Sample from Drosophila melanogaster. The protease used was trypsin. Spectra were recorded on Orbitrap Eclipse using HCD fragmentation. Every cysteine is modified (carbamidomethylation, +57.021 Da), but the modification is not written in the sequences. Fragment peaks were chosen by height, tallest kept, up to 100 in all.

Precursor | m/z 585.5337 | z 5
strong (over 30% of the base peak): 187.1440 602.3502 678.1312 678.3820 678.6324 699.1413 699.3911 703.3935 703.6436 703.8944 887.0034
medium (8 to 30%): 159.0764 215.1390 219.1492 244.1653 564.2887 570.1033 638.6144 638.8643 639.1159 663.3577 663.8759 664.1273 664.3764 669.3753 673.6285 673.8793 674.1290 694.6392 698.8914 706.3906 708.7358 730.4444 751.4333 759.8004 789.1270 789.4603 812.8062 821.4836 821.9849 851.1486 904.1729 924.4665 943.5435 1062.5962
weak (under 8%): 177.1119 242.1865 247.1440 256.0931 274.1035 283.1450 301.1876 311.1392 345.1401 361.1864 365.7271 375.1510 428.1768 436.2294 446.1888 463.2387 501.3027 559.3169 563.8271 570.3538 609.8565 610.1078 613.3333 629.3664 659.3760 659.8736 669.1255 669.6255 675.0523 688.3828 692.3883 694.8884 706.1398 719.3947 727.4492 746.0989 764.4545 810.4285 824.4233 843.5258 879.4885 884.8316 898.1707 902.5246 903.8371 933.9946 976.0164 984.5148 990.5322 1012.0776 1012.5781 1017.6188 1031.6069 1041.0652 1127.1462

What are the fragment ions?
187.14 is a2, 215.14 is b2, 244.17 is y2, 256.09 is int. GTD-18, 274.10 is int. GTD, 301.19 is y3, 345.14 is int. GTDA, 365.73 is y7(2+), 375.15 is int. TGTD, 501.30 is y5, 602.35 is y6, 629.37 is y18(3+), 675.05 is y19(3+), 708.74 is y20(3+), 730.44 is y7, 751.43 is y21(3+), 789.13 is y22(3+), 789.46 is y22(3+) M+1, 812.81 is y23(3+), 821.48 is y16(2+), 821.98 is y16(2+) M+1, 843.53 is y8, 851.15 is y24(3+), 884.83 is y25(3+), 887.00 is y17(2+), 903.84 is y26(3+), 904.17 is y26(3+) M+1, 943.54 is y18(2+), 990.53 is b19(2+), 1012.08 is y19(2+), 1012.58 is y19(2+) M+1, 1031.61 is y10, 1041.07 is b20(2+), 1062.60 is y20(2+)

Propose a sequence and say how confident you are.
ITGTDAIKTHIMAARQIASTLKTSLGPK
Conf.: high
Likely co-fragmented peptide: FVNFVQGFGR, 2+, precursor 585.81. Ions: 247.14 is b2, 361.19 is b3, 436.23 is y4, 564.29 is y5, 663.36 is y6, 810.43 is y7, 924.47 is y8